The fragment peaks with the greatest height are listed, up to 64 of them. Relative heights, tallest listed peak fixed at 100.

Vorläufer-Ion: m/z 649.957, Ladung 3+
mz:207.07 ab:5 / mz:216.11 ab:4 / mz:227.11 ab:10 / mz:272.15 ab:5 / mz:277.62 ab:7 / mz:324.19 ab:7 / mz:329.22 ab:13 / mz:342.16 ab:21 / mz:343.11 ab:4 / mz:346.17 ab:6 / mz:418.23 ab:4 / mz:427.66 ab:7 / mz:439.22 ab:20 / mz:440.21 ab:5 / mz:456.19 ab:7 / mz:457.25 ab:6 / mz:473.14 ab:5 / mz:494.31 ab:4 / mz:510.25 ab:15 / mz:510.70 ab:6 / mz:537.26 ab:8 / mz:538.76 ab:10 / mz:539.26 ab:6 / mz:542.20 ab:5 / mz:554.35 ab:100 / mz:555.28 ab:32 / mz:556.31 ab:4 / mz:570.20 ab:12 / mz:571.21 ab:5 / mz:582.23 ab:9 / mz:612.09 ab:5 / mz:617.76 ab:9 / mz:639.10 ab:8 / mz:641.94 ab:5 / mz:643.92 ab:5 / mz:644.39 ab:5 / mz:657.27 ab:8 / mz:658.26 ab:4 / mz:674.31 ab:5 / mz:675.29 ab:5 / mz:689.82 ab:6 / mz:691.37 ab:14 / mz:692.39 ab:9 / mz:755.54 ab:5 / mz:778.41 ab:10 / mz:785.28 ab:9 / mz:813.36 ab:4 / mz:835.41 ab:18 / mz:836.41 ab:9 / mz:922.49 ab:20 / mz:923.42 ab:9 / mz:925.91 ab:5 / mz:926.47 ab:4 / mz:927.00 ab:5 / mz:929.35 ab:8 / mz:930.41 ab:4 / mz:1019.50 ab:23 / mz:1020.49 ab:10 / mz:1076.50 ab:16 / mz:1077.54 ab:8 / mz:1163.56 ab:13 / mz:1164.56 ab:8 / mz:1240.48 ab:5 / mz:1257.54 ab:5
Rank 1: PPEDMSQSGPSGSHPQGPR (prob. 99%)
Mods: none; Chemical formula: C79H122N26O30S; Taxon: Homo sapiens; Residues the ladder does not order: P2-E3, P15-Q16, P18-R19
Ion assignments: {"y2": 272.15, "y5++": 277.62, "b3": 324.19, "y3": 329.22, "y6++": 346.17, "y8++": 418.23, "b4": 439.22, "b9-H2O++": 456.19, "y10++": 510.25, "y5-NH3": 537.26, "y11++": 538.76, "y5": 554.35, "y5 M+1": 555.28, "b5": 570.20, "b5 M+1": 571.21, "y12++": 582.23, "y18+++": 617.76, "b6": 657.27, "b6 M+1": 658.26, "y6-NH3": 674.31, "y14++": 689.82, "y6": 691.37, "y15++": 755.54, "y7": 778.41, "b7": 785.28, "y8": 835.41, "y8 M+1": 836.41, "y9": 922.49, "y9 M+1": 923.42, "y18++": 925.91, "b9": 929.35, "b9 M+1": 930.41, "y10": 1019.50, "y10 M+1": 1020.49, "y11": 1076.50, "y11 M+1": 1077.54, "y12": 1163.56, "y12 M+1": 1164.56, "b13-NH3": 1240.48, "b13": 1257.54}

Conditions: This one is from Homo sapiens. Sample details: strain: HEK293A; material: cells; genotype: co-transfected NTD-RRP1B and CTD-PP1g split TurboID; treatment: biotin labeling; time: 4 h biotin labeling; extract: streptavidin affinity purification, on-bead digestion. Protein digestion was performed with trypsin. Fragment spectra were generated by HCD and measured on LTQ Orbitrap. Fragment tolerance: 0.5 m/z.